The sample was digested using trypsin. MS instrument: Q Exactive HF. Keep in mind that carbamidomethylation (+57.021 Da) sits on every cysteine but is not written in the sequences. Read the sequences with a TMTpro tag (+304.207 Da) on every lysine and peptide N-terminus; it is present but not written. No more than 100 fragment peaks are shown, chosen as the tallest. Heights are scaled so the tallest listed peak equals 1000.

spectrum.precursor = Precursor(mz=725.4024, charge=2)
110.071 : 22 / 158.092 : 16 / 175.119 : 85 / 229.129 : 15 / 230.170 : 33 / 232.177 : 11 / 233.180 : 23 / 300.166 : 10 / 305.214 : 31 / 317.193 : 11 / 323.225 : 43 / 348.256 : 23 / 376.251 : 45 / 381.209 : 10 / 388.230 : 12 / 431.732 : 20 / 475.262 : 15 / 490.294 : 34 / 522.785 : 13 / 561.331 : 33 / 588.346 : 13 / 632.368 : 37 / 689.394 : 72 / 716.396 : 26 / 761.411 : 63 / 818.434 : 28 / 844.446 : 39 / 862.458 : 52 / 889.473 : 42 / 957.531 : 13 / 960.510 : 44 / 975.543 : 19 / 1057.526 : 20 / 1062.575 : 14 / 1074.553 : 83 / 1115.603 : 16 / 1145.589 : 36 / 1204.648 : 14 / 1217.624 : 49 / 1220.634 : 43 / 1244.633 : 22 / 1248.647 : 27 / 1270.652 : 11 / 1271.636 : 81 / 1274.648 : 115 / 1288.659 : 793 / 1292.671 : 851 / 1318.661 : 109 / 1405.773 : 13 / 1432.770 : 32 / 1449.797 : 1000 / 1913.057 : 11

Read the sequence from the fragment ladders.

Given a precursor m/z of 725.4024 and a charge of 2+, the neutral mass equals 1448.790 Da.

y fragments, read from the C-terminus, starting with one water and one proton (19.018):
y1 175.119: +156.101 = R
y3 317.193: +142.074 = maybe A + A
y4 388.230: +71.037 = A
y5 475.262: +87.032 = S
y6 588.346: +113.084 = L/I
y7 689.394: +101.048 = T
y8 818.434: +129.040 = E
y9 889.473: +71.039 = A
y10 960.510: +71.037 = A
y11 1074.553: +114.043 = N
The gap from the last y ion to the whole peptide (MH+) is 375.24, which corresponds to A with the terminal +304.21

The b series is read from the N-terminus and starts from a proton (1.007):
b1 376.251: +375.244 = A with the terminal +304.21
b2 490.294: +114.043 = N
b3 561.331: +71.037 = A
b4 632.368: +71.037 = A
b5 761.411: +129.043 = E
b6 862.458: +101.047 = T
b7 975.543: +113.085 = L/I
b8 1062.575: +87.032 = S
b10 1204.648: +142.073 = maybe A + A
MH+ minus water minus the last b ion: 227.14 = tentatively A + R, or L/I + N, or Q + V, order unknown

Joining the ladders at b 1204.648 and y 317.193: 71.04 = A
Joining the ladders at b 1204.648 and y 175.119: 71.04 = A

The match is ANAAETISAAAR (calculated mass 1448.791 Da). These steps cannot tell L from I.

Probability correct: 99%
Fragment assignments:
ion	m/z
y1-NH3	158.092
y1	175.119
y2-NH3	229.129
y3-NH3	300.166
tag ion	305.214
y3	317.193
a1	348.256
b1	376.251
y4	388.230
y5	475.262
b2	490.294
b3	561.331
y6	588.346
b4	632.368
y7	689.394
prec-H2O(2+)	716.396
b5	761.411
y8	818.434
b6-H2O	844.446
b6	862.458
y9	889.473
b7-H2O	957.531
y10	960.510
b7	975.543
y11-NH3	1057.526
b8	1062.575
y11	1074.553
b9-H2O	1115.603
b10	1204.648
prec	1449.797